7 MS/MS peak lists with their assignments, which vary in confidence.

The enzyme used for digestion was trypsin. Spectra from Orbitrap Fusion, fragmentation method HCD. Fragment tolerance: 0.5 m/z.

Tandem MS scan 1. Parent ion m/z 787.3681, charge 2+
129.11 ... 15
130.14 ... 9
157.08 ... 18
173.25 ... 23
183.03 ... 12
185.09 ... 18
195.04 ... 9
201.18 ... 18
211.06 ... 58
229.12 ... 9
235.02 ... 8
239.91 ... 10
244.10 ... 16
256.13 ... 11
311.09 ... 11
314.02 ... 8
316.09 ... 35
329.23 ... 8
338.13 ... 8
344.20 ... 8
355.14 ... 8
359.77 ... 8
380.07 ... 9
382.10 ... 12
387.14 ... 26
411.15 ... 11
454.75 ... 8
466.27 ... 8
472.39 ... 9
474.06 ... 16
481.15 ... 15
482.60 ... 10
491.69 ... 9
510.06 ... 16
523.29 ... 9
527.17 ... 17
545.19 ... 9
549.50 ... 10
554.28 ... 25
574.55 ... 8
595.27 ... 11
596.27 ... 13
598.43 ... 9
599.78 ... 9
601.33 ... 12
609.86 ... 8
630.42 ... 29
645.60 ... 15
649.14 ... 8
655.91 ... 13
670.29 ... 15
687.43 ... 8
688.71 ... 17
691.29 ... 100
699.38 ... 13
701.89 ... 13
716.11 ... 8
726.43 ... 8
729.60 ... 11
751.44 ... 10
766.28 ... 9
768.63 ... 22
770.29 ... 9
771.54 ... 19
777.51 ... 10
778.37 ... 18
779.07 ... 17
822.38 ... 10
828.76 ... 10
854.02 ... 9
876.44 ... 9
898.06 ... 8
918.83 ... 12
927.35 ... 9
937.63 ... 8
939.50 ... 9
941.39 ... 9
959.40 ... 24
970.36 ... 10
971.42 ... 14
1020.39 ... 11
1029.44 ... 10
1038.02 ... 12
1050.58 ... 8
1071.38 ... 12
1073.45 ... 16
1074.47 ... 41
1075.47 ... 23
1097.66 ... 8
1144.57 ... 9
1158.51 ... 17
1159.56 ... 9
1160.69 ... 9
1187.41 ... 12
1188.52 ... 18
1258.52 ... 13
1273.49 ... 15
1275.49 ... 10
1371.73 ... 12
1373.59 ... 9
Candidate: ALMAIN[Deamidated]NEYTNYR
P(correct): 95%
Next best: nothing close
Bond coverage: 6 of 12
Labelled peaks: y2 338.13; y7 959.40; y8 1074.47; y9 1187.41; y10 1258.52; b2 185.09; b3 316.09; b4 387.14; y7-H2O 941.39; a2 or y1-H2O 157.08; precursor-H2O 2+ 778.37; y8 M+1 1075.47

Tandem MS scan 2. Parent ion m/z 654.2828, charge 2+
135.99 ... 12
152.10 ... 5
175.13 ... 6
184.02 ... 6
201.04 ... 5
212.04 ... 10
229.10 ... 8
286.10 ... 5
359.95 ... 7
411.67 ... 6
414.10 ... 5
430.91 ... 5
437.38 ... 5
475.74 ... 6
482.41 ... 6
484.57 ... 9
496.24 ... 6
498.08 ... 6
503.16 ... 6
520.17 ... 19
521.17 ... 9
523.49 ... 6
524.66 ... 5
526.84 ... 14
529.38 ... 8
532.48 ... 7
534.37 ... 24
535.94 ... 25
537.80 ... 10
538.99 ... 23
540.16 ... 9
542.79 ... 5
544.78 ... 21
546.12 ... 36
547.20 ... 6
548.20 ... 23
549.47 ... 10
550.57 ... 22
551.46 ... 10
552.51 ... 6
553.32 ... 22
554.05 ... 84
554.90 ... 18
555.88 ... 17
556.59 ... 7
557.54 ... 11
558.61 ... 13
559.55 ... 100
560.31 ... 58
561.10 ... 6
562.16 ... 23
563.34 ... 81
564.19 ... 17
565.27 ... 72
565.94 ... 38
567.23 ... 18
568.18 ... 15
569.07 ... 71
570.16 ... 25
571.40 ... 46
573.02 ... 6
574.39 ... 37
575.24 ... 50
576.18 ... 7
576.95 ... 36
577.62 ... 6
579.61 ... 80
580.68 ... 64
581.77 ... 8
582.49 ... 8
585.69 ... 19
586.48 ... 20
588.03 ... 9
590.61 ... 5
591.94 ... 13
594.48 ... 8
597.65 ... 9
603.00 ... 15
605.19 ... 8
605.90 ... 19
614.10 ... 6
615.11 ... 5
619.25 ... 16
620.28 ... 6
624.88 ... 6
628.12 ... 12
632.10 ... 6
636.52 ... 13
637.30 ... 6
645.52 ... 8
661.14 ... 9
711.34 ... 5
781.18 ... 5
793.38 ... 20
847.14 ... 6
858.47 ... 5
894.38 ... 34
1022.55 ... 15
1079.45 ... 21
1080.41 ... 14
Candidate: NNGQTC[Propionamide]VC[Carbamidomethyl]ANR
P(correct): 40%
Next best: nothing close
Labelled peaks: y1 175.13; y4 520.17; y5 619.25; y6 793.38; y7 894.38; y8 1022.55; y9 1079.45; b2 229.10; b3 286.10; b4 414.10; b2-NH3 212.04; b5-NH3 498.08; a2 201.04; y5 M+1 620.28; y9 M+1 1080.41

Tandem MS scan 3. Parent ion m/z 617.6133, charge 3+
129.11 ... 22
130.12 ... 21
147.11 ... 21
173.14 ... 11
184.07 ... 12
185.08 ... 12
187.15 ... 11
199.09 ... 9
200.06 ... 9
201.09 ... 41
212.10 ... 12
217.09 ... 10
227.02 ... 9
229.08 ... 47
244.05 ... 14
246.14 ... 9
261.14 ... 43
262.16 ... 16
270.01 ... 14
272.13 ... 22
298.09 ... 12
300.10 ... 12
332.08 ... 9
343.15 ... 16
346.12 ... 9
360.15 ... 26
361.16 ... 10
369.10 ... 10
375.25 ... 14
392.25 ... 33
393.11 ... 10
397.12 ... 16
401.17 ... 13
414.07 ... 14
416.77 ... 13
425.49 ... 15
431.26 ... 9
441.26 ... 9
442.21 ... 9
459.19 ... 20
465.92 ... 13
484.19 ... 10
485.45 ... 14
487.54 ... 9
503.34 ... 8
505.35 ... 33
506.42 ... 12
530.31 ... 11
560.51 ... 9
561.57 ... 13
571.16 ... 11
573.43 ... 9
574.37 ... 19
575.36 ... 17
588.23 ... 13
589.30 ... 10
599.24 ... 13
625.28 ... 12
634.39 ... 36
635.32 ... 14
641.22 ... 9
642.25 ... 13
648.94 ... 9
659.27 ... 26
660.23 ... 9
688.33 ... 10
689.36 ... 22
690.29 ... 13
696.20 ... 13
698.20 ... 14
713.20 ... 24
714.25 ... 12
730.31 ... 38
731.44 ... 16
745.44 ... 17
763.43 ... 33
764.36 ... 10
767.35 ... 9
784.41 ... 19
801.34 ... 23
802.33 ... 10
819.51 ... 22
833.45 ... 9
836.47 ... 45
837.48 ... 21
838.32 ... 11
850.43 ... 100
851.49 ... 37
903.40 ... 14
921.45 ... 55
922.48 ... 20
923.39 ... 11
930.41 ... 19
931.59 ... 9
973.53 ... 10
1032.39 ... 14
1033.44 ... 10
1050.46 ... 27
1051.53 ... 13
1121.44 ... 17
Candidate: [Carbamidomethyl]-GNMVEAAAEASEELMNK
P(correct): 45%
Next best: nothing close
Labelled peaks: y1 147.11; y2 261.14; y3 392.25; y4 505.35; y5 634.39; y6 763.43; y7 850.43; y8 921.45; y9 1050.46; y10 1121.44; b2 229.08; b3 360.15; b4 459.19; b5 588.23; b6 659.27; b8 801.34; b8 2+ 401.17; b9 930.41; b9 2+ 465.92; y1-H2O 129.11; b2-NH3 212.10; b3-NH3 343.15; b6-NH3 642.25; a2 201.09; a4 431.26; b7 or b14 2+ 730.31; y3 M+1 393.11; y4 M+1 506.42; y5 M+1 635.32; b6 M+1 660.23; y6 M+1 764.36; b8 M+1 802.33; y7 M+1 851.49; y8 M+1 922.48; b9 M+1 931.59; y9 M+1 1051.53

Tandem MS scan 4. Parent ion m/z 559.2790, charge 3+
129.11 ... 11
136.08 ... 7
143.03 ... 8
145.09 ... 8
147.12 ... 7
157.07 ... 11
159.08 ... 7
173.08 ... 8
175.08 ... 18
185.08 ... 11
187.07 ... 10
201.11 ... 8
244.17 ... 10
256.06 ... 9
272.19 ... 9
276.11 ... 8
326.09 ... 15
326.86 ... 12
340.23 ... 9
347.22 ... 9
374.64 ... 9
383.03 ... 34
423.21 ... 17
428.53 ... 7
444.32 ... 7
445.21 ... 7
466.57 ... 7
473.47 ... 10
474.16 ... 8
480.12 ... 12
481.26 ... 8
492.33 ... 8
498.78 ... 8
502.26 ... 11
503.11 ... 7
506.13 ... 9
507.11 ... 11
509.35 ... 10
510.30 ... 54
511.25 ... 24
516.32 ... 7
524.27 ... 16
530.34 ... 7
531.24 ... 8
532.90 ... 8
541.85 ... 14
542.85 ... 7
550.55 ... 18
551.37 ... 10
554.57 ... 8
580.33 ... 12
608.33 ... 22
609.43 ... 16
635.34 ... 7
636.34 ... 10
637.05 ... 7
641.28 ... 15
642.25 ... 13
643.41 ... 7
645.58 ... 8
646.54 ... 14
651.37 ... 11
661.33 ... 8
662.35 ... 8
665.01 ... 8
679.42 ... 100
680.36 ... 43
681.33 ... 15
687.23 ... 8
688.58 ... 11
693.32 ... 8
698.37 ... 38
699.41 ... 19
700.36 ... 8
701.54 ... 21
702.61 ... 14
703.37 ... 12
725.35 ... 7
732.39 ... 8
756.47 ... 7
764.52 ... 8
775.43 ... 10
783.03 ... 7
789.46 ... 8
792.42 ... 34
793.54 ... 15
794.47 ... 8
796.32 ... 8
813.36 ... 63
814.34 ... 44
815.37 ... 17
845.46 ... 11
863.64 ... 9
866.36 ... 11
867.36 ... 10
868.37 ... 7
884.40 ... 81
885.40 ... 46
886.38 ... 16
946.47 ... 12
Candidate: AVTHAQAIAN[Deamidated]GMSFTR
P(correct): 98%
Next best: nothing close
Bond coverage: 11 of 15 | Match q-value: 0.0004
Labelled peaks: y1 175.08; y2 276.11; y3 423.21; y4 510.30; y5 641.28; y6 698.37; y7 813.36; y8 884.40; b3 272.19; b6 608.33; b7 679.42; b7 2+ 340.23; b8 792.42; y1-H2O 157.07; y7-NH3 796.32; b7-H2O 661.33; b7-NH3 662.35; b9-H2O 845.46; a3 244.17; a6 580.33; a7 651.37; y4 M+1 511.25; b7 M+1 680.36; y6 M+1 699.41; b8 M+1 793.54; y8 M+1 885.40

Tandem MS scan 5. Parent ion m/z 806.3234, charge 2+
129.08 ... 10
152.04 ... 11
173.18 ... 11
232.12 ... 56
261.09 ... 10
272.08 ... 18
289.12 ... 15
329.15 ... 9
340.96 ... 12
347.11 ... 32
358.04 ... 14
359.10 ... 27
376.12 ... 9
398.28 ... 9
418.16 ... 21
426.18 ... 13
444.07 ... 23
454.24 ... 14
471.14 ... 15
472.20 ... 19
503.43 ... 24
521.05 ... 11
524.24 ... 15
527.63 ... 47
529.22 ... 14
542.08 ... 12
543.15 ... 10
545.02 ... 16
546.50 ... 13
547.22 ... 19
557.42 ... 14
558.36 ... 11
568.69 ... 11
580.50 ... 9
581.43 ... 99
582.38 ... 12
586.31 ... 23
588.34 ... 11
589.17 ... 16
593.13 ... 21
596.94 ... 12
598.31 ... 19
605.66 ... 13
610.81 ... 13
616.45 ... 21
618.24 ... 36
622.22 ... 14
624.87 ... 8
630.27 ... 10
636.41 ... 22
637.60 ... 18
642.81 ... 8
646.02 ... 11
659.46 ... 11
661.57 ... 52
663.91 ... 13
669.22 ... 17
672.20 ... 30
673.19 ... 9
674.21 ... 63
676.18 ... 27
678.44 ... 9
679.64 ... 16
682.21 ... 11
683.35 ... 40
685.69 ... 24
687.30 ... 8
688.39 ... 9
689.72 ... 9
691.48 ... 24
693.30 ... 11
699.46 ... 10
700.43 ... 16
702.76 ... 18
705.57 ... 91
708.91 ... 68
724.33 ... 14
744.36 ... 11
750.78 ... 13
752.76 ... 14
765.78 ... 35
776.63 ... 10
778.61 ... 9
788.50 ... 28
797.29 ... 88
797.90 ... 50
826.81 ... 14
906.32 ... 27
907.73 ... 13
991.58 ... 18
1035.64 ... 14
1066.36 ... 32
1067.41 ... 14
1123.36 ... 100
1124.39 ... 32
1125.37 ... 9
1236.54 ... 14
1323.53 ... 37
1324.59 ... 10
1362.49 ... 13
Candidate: QC[Carbamidomethyl]SIGC[Carbamidomethyl]TEEEAN[Deamidated]GR
P(correct): 99%
Next best: nothing close
Bond coverage: 10 of 13 | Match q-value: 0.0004
Labelled peaks: y2 232.12; y3 347.11; y4 418.16; y5 547.22; y6 676.18; y8 906.32; y9 1066.36; y10 1123.36; y11 1236.54; y12 1323.53; b2 289.12; b3 376.12; y3-H2O 329.15; b2-NH3 272.08; b3-H2O 358.04; b3-NH3 359.10; b4-H2O 471.14; b4-NH3 472.20; b12-H2O 1362.49; a2 261.09; y5-H2O or b5-NH3 529.22; precursor-H2O 2+ 797.29; y9 M+1 1067.41; y10 M+1 1124.39; y12 M+1 1324.59

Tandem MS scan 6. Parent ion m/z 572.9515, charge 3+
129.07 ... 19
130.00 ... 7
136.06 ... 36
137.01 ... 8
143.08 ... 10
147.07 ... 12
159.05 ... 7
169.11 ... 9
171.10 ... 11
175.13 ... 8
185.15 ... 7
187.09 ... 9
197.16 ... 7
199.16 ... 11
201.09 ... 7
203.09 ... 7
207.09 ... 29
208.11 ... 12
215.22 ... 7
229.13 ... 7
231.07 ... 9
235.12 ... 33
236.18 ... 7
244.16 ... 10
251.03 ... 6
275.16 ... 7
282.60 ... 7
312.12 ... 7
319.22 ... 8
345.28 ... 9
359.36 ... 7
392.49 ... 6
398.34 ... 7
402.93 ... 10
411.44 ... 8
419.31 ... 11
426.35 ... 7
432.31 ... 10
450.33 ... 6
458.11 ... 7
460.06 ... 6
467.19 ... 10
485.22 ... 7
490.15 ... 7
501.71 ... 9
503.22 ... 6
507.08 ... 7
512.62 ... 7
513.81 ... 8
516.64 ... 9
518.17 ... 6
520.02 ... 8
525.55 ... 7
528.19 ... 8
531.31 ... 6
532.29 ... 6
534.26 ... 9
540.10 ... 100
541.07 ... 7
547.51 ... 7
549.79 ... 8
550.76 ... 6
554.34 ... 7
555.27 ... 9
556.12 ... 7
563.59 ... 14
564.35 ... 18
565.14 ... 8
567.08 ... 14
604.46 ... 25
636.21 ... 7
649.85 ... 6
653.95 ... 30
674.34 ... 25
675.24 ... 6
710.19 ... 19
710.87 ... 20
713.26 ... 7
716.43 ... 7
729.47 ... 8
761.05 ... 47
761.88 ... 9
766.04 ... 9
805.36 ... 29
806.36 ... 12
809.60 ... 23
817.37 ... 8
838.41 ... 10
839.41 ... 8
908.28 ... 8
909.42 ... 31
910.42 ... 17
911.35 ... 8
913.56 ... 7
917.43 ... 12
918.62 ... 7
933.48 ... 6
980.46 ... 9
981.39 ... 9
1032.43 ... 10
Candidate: unknown

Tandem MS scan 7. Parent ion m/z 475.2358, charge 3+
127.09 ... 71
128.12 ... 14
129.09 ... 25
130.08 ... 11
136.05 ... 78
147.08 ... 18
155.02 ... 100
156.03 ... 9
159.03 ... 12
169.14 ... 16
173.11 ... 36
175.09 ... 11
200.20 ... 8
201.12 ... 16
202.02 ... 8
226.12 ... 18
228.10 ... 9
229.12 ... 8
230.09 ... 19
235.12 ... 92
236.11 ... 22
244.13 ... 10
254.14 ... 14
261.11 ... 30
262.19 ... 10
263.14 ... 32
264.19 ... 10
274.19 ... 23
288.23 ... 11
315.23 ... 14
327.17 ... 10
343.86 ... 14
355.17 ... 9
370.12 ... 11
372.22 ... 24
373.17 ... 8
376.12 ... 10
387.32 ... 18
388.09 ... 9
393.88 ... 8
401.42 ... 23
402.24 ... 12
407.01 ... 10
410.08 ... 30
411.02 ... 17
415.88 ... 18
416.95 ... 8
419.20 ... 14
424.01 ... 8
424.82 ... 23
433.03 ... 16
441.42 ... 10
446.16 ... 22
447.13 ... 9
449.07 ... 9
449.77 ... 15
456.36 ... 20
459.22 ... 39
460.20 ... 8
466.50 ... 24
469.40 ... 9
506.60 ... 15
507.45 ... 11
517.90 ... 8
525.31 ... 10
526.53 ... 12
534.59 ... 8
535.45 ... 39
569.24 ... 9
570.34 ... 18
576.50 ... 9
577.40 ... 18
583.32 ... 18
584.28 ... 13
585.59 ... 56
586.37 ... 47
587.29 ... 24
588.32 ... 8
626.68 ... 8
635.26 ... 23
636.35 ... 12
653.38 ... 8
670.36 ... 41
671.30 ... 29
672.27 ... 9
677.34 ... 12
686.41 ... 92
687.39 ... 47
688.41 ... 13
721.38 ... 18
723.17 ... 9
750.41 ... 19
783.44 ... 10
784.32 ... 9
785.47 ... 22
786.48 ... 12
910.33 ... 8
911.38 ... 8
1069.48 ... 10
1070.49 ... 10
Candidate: GPVTGNNISHAN[Deamidated]NK
P(correct): 35%
Next best: GPVTGNNISHANN[Deamidated]K (30%); GPVTGN[Deamidated]NISHANNK (15%); GPVTGNN[Deamidated]ISHANNK (15%)
Same sequence; the site is what is uncertain.
Labelled peaks under the best match: y1 147.08; y2 261.11; y3 376.12; y8 2+ 449.77; y10 1069.48; y10 2+ 535.45; y11 2+ 585.59; y12 2+ 635.26; y12 3+ 424.01; b2 155.02; b3 254.14; b4 355.17; y1-H2O 129.09; a2 127.09; a3 226.12; precursor-H2O 3+ 469.40